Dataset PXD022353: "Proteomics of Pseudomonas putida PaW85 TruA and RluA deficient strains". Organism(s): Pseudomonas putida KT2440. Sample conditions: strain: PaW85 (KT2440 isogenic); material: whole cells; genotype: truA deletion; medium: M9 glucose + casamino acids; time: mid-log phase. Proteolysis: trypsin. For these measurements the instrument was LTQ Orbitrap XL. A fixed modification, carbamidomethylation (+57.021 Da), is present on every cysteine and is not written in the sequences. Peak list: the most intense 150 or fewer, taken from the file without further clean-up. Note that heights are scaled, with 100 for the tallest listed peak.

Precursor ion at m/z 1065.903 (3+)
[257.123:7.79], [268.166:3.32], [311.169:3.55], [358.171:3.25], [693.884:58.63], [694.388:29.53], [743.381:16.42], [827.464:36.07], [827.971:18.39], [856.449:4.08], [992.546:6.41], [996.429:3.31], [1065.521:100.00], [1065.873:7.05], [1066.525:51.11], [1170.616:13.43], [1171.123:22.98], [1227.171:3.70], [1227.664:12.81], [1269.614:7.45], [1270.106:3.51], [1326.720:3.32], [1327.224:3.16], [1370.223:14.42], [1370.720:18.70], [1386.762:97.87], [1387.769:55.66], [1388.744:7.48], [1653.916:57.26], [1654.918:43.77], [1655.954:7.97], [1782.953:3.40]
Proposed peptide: VTQQSAQLTQQSLEPAVPVVNKLLEDMTK 0.90
Calculated monoisotopic mass: 3194.6857 Da
Intensity explained: 71%
Cleavages seen: 7 of 28
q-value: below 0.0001
Protein match: DUF2059 domain-containing protein (PP_1756, Q88M19)
Location: 131-159
Protein's organism: Pseudomonas putida
Labelled peaks:
y12: 1386.76
y12(2+): 693.88
y15: 1653.92
y12 iso1: 1387.77
y15 iso1: 1654.92
y15(2+): 827.46
y12(2+) iso1: 694.39
y21(2+) iso1: 1171.12
y25(2+) iso1: 1370.72
y15(2+) iso1: 827.97
b7: 743.38
y25(2+): 1370.22
y21(2+): 1170.62
QQ internal: 257.12
b8: 856.45
y22(2+): 1227.17
b3-18: 311.17
y16: 1782.95
PAV internal: 268.17
y24(2+): 1326.72
TQQ internal: 358.17
y24(2+) iso1: 1327.22